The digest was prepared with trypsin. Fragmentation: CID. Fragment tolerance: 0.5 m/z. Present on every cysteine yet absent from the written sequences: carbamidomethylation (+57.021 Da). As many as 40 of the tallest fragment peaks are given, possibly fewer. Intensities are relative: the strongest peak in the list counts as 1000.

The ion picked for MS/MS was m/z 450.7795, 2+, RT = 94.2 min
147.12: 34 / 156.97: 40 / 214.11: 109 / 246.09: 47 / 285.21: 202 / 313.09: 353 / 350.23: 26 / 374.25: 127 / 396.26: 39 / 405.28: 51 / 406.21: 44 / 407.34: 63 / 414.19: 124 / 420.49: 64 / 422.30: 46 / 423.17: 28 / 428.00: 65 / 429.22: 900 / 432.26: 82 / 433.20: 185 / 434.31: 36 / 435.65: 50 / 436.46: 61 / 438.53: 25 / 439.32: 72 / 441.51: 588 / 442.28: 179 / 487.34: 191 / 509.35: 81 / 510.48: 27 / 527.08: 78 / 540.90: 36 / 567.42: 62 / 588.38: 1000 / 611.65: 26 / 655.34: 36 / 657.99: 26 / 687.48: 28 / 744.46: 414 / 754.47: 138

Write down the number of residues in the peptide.
8 residues.

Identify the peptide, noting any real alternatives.
1. [+43.0058]-LGVTLQVK (prob. 0.90)

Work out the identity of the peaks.
147.12 [y1]; 156.97 [b1]; 214.11 [b2]; 246.09 [y2]; 285.21 [a3]; 313.09 [b3]; 374.25 [y3]; 396.26 [b4-H2O]; 414.19 [b4]; 441.51 [parent-H2O(2+)]; 487.34 [y4]; 509.35 [b5-H2O]; 510.48 [b5-H2O iso1]; 588.38 [y5]; 655.34 [b6]; 687.48 [y6]; 744.46 [y7]; 754.47 [b7]

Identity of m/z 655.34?
m/z 655.34 corresponds to b6, i.e. the first 6 residues (LGVTLQ), charge 1+.

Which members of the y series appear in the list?
y1, y2, y3, y4, y5, y6 and y7.

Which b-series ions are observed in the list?
b1, b2, b3, b4, b6 and b7.

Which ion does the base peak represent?
Assignment for m/z 588.38: y5, i.e. the last 5 residues (TLQVK), charge 1+.